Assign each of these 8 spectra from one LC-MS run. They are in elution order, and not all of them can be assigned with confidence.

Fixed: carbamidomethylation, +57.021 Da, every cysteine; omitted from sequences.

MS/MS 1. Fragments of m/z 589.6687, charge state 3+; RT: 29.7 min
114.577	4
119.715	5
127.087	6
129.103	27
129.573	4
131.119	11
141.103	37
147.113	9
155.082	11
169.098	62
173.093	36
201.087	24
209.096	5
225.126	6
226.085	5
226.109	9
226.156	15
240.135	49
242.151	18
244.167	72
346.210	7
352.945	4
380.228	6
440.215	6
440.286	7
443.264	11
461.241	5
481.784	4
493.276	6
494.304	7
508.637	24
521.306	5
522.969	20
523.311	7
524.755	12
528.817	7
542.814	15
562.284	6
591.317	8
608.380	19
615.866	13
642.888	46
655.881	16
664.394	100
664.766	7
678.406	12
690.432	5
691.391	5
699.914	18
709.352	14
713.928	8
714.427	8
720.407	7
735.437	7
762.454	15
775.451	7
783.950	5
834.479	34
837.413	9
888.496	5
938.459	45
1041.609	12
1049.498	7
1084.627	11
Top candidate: AEPAAPPK[Carbamyl]KPEPAPVPK
Certainty: 70%
Could also be: AEPAAPPKK[Carbamyl]PEPAPVPK, 20%
From protein: Titin (TTN, A0ABM5EUM0); Protein positions: 12552-12568; Measured neutral mass: 1765.984 Da
Marked peaks (best match):
129.103  y1-18
147.113  y1
173.093  a2
201.087  b2
226.156  y2-18
240.135  internal-PAA
244.167  y2
440.215  b5
440.286  y4
481.784  y9^2
494.304  y5-17
591.317  internal-PEPAPV
608.380  y6
615.866  y11^2
655.881  y12-17^2
664.394  y12^2
691.391  y13-17^2
699.914  y13^2
720.407  internal-PPK[Carbamyl]KPE
735.437  y14^2
775.451  y15-17^2
783.950  y15^2
834.479  y8

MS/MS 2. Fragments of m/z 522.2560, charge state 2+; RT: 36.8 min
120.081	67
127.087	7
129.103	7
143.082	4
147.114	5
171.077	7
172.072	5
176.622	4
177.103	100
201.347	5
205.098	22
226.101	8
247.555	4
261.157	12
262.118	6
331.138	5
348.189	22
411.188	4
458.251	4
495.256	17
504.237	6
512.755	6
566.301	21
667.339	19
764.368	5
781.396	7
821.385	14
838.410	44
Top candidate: GFGNTAFSGGK isolated at M+1
Certainty: 99%
From protein: Fibrinogen beta chain (FGB, A0A6J0SQ15); Protein positions: 310-320; Measured neutral mass: 1042.497 Da (M+1 peak); Order not shown by the fragments: G1-F2
Marked peaks:
120.081  immonium F
129.103  y1-18
147.114  y1
172.072  internal-GN
177.103  a2
205.098  b2
261.157  y3
262.118  b3
348.189  y4
411.188  y9-17^2
495.256  y5
512.755  precursor-18^2
566.301  y6
667.339  y7
764.368  y8-17
781.396  y8
821.385  y9-17
838.410  y9

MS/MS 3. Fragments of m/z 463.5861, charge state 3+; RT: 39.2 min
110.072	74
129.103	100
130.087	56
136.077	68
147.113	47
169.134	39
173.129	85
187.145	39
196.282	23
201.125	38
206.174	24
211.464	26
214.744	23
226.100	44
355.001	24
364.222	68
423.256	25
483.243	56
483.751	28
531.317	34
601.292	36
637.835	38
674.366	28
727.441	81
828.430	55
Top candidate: LSRDEINHYLK isolated at M+1
Certainty: 99%
From protein: peptidylprolyl isomerase (FKBP7, A0A6J0UGF1); Protein positions: 168-178; Measured neutral mass: 1387.736 Da (M+1 peak); Order not shown by the fragments: R3-E5, Y9-L10
Marked peaks:
110.072  immonium H
129.103  y1-18
130.087  y1-17
136.077  immonium Y
147.113  y1
173.129  a2
201.125  b2
423.256  y3
483.243  b8^2
601.292  b5
637.835  y10^2
674.366  y5
828.430  b7

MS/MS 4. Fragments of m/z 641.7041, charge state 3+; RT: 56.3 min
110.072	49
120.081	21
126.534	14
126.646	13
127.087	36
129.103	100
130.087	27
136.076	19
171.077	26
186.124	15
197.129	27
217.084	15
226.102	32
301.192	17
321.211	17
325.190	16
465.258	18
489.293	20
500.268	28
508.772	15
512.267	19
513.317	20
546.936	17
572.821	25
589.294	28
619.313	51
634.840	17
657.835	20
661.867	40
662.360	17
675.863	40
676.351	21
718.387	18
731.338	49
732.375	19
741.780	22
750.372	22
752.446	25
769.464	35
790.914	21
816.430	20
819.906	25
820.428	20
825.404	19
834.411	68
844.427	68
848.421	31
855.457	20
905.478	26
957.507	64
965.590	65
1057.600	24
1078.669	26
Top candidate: LSTYEHIIPVQPGRLAK isolated at M+1
Certainty: 90%
Measured neutral mass: 1922.090 Da (M+1 peak); Order not shown by the fragments: L1-H6, P9-V10, P12-G13, R14-K17
Marked peaks:
110.072  immonium H
129.103  y1-18
130.087  y1-17
136.076  immonium Y
321.211  y6^2
325.190  internal-PVQ
718.387  b13^2
731.338  b6
752.446  y7-17
769.464  y7
816.430  a7
844.427  b7
957.507  b8
965.590  y9
1078.669  y10

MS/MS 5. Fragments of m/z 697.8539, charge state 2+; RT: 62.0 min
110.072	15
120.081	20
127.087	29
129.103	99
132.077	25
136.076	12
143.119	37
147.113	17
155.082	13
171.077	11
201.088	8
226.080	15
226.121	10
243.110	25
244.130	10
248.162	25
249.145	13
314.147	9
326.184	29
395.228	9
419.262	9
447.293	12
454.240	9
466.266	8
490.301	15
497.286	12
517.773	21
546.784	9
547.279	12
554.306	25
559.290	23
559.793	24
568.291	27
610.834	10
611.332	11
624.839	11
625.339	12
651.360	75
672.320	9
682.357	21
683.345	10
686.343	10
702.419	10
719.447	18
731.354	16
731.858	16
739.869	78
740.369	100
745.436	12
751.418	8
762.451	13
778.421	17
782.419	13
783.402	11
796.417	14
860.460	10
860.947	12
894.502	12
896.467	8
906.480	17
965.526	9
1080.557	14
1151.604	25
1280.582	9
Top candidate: NQADASEVLAFTK isolated at M+1
Certainty: 99%
From protein: E1 ubiquitin-activating enzyme (UBA1, A0A6J0U4P9); Protein positions: 351-363; Measured neutral mass: 1393.693 Da (M+1 peak); Order not shown by the fragments: N1-Q2, S6-L9
Marked peaks:
120.081  immonium F
129.103  y1-18
147.113  y1
226.080  b2-17
243.110  b2
248.162  y2
314.147  b3
395.228  y3
466.266  y4
894.502  y8
965.526  y9
1080.557  y10
1151.604  y11

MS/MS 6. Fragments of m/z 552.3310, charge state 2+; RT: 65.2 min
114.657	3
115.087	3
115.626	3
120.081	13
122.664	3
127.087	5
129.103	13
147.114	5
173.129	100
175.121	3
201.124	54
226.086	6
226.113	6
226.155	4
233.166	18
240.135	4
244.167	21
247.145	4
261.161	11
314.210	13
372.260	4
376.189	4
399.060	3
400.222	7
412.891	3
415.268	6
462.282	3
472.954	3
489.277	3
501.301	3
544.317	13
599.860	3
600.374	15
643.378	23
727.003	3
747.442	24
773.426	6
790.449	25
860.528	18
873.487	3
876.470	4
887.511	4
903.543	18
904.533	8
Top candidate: SILFVEK[Carbamyl]PK
Certainty: 90%
From protein: Myosin-binding protein C, slow-type isoform X1 (MYBPC1, A0A6J0U5T7); Protein positions: 108-116; Measured neutral mass: 1102.647 Da; Order not shown by the fragments: S1-I2
Marked peaks:
120.081  immonium F
129.103  y1-18
147.114  y1
173.129  a2
201.124  b2
226.155  y2-18
233.166  internal-LF-28
244.167  y2
247.145  internal-FV
261.161  internal-LF
314.210  b3
376.189  internal-FVE
400.222  internal-VEK[Carbamyl]
415.268  y3
489.277  internal-LFVE
544.317  y4
643.378  y5
773.426  y6-17
790.449  y6
903.543  y7

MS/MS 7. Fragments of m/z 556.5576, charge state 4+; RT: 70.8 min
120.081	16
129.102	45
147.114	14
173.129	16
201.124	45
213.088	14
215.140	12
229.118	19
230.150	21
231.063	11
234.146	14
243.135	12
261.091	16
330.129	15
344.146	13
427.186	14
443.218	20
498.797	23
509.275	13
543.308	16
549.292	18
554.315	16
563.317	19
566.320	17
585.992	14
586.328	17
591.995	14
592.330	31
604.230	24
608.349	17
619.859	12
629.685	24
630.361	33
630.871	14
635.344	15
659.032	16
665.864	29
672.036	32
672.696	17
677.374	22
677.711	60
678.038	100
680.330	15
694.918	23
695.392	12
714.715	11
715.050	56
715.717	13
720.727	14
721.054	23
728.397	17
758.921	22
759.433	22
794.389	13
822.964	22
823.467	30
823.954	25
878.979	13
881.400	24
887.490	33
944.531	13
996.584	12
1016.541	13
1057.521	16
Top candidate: LDVDIPDVDIEGPDGKLKGPK isolated at M+3
Certainty: 90%
From protein: Neuroblast differentiation-associated protein AHNAK (AHNAK, A0ABM5F573); Protein positions: 3651-3671; Measured neutral mass: 2222.201 Da (M+3 peak); Order not shown by the fragments: L1-D2, V3-D4, I5-V8, G12-P20
Marked peaks:
129.102  y1-18
147.114  y1
201.124  a2
229.118  b2
443.218  b4
498.797  y10^2
554.315  y11-18^2
563.317  y11^2
619.859  y12^2
635.344  b6-18
677.374  y13^2
996.584  y10

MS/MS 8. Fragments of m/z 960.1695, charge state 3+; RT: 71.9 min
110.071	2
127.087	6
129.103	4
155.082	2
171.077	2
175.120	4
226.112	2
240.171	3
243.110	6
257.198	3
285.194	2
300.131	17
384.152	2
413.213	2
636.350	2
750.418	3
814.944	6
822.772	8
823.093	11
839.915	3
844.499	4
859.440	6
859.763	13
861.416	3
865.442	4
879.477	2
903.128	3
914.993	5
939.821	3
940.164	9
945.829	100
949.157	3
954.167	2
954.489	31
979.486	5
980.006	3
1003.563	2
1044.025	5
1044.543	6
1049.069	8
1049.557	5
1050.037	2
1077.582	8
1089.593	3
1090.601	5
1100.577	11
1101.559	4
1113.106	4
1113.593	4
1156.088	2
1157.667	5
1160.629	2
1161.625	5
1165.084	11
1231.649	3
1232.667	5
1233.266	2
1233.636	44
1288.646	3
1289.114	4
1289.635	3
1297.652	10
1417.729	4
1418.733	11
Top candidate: none found
Measured neutral mass: 2877.487 Da

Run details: Species in the dataset: Anolis carolinensis and Pogona vitticeps. The sample: material: back skin. Enzyme used for proteolysis: trypsin. Instrument = Orbitrap Exploris 480; fragmentation = HCD.